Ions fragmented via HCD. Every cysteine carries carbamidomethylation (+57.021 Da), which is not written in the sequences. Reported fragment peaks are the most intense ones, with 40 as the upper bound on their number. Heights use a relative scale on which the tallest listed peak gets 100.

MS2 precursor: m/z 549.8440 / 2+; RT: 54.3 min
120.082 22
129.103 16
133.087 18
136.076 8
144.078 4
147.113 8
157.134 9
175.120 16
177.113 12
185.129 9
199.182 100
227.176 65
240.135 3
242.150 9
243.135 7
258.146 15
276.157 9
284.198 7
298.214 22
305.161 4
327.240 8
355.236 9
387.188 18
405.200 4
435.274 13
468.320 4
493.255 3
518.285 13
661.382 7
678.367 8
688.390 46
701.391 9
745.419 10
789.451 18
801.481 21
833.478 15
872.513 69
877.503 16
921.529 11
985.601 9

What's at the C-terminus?
K (lysine).

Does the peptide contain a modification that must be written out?
No modification to report.

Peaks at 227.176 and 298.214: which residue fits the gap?
The gap equals 71.038 and corresponds to alanine (A), which has a residue mass of 71.037.

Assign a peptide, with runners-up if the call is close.
ILALGLLEEK (0.99)

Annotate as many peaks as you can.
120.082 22 ?
129.103 16 y1-H2O
133.087 18 ?
136.076 8 ?
144.078 4 ?
147.113 8 y1
157.134 9 int LA-CO
175.120 16 ?
177.113 12 ?
185.129 9 int LA
199.182 100 a2
227.176 65 b2
240.135 3 ?
242.150 9 int ALG
243.135 7 int LE
258.146 15 y2-H2O
276.157 9 y2
284.198 7 int LGL
298.214 22 b3
305.161 4 ?
327.240 8 ?
355.236 9 int LALG
387.188 18 y3-H2O
405.200 4 y3
435.274 13 ?
468.320 4 b5
493.255 3 ?
518.285 13 y4
661.382 7 ?
678.367 8 ?
688.390 46 y6
701.391 9 ?
745.419 10 ?
789.451 18 ?
801.481 21 y7
833.478 15 ?
872.513 69 y8
877.503 16 ?
921.529 11 ?
985.601 9 y9

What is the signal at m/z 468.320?
The identity of the m/z 468.320 peak is b5: the first 5 residues (ILALG), charge 1+.

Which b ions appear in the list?
b2, b3 and b5.

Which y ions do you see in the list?
y1, y2, y3, y4, y6, y7, y8 and y9.